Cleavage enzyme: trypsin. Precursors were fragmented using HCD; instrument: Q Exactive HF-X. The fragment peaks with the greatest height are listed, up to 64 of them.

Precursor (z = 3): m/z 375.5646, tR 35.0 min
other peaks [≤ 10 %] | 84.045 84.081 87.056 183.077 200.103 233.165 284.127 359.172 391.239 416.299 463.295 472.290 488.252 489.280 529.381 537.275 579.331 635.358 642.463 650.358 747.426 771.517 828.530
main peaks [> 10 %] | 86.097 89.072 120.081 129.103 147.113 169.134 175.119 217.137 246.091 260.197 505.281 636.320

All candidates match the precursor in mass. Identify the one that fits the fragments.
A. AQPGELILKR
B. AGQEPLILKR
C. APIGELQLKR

A, which is AQPGELILKR. The matched b and y ions number 8 for A, 4 for B and 2 for C.

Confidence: 99%
Assigned peaks: y1 175.12, y3 416.30, y4 529.38, y5 642.46, y6 771.52, y7 828.53, y8²⁺ 463.30, b2 200.10, b2-NH3 183.08, int PGE 284.13, imm. E-H2O 84.05, imm. K-NH3 84.08, imm. L/I 86.10